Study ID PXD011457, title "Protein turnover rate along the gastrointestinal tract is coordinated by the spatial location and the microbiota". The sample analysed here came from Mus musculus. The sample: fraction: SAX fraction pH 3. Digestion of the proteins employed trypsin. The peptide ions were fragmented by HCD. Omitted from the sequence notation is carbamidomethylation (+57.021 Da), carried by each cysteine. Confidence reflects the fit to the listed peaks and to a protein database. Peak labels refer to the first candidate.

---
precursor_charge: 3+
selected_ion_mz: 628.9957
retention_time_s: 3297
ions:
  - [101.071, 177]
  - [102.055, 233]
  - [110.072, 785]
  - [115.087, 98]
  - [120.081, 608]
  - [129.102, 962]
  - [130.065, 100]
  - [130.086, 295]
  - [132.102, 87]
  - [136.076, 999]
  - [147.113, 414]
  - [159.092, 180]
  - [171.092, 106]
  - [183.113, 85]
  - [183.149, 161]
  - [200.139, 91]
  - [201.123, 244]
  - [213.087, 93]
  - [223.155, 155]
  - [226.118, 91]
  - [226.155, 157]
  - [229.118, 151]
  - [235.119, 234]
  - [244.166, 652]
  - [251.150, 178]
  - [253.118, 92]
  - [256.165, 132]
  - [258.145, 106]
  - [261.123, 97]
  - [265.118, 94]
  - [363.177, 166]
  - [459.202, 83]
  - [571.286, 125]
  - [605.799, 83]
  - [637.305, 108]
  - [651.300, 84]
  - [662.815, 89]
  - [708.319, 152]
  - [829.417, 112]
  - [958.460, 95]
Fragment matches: 147.11 is y1 +K, 244.17 is y2 +P, 251.15 is b2 +HL, 571.29 is b9++, 651.30 is b10++ +C, 708.32 is b11++ +N, 129.10 is y1-H2O, 130.09 is y1-NH3, 226.16 is y2-H2O, 223.16 is a2, 102.06 is E immonium, 110.07 is H immonium, 120.08 is F immonium
Leading candidate: HLLRETFEDCNLLPK (90%)
Share of listed intensity explained: 54% | Cleavages seen: 6 of 14 | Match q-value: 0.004 | Protein match: Asparagine synthetase [glutamine-hydrolyzing] (Asns, Q61024) | Neutral mass: 1883.965 Da